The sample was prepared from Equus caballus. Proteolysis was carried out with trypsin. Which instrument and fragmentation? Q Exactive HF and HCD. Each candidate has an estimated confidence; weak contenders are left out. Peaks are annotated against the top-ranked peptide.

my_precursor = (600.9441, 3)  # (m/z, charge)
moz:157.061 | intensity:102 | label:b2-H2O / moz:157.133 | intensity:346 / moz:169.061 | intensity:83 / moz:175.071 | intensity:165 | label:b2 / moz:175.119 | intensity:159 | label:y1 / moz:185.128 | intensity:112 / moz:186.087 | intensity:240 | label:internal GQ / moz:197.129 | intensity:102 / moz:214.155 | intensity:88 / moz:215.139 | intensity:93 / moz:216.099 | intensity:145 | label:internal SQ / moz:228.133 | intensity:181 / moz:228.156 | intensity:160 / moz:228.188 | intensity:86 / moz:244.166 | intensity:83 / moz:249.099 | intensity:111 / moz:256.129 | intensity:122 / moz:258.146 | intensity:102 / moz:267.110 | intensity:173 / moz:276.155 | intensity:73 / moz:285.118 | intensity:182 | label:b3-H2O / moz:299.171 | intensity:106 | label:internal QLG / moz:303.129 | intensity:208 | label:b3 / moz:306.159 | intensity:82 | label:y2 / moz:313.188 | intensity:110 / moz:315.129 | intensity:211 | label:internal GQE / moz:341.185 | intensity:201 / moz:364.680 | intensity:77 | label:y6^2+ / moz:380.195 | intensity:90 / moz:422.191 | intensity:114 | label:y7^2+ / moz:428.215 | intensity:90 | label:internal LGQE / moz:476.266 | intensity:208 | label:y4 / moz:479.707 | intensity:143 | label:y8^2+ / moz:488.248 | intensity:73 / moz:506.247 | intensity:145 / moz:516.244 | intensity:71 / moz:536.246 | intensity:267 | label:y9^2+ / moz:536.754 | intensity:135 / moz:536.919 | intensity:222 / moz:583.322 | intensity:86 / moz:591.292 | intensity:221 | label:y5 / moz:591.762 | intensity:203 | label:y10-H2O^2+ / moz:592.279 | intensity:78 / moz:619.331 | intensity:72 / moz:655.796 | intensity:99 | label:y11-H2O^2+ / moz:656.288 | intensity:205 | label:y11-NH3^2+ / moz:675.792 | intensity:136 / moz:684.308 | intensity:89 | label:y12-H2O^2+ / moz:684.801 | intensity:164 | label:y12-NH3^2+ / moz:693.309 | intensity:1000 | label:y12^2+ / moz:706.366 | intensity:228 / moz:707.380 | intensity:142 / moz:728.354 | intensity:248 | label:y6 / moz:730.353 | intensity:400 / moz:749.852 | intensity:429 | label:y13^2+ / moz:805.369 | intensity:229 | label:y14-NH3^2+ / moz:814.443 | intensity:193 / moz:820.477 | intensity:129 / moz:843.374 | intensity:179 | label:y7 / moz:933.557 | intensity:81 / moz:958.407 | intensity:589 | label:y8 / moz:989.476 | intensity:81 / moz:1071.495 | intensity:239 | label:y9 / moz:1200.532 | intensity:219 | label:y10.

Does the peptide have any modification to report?
The answer is no.

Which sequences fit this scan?
SSQLGQEIDDHDAVMR
Assignment confidence: almost certain